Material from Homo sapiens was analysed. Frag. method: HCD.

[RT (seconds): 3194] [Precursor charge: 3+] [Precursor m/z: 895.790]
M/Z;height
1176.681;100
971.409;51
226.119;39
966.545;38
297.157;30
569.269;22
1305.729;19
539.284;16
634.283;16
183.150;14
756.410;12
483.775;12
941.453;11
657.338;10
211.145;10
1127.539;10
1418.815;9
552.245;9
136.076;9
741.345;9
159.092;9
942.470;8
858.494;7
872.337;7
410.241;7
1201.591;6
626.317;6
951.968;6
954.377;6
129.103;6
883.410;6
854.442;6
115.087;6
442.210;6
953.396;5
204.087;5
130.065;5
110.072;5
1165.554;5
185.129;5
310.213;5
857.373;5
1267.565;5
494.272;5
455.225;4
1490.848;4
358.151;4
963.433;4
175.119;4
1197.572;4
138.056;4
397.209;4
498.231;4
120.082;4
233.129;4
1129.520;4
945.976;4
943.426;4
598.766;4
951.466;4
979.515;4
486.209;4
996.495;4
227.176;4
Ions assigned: 1176.681 [y10], 971.409 [b10], 226.119 [b3], 966.545 [y8], 297.157 [PQA internal], 1305.729 [y11], 539.284 [IVYY internal], 183.150 [PL-CO internal], 756.410 [y6], 483.775 [y8++], 657.338 [y5], 211.145 [PL internal], 1418.815 [y12], 136.076 [imm. Y], 872.337 [b9], 410.241 [PQAL internal], 953.396 [b10-H2O], 185.129 [AL internal], 310.213 [PIV internal], 1267.565 [b13], 494.272 [y4], 455.225 [b6], 175.119 [y1]
Proposed sequence: PGASAAPC[Carbamidomethyl]C[Carbamidomethyl]VPQALEPLPIVYYVGR
ID confidence: 0.98
PTMs: carbamidomethylation on C8 and carbamidomethylation on C9
Elemental formula: C121H189N31O34S2
Cleavages seen: 12 of 24
Neutral mass: 2684.348 Da
Residues whose order the peaks leave open: P1-A3, S4-A6, P7-C9, P11-A13, P16-L17, P18-I19, Y22-G24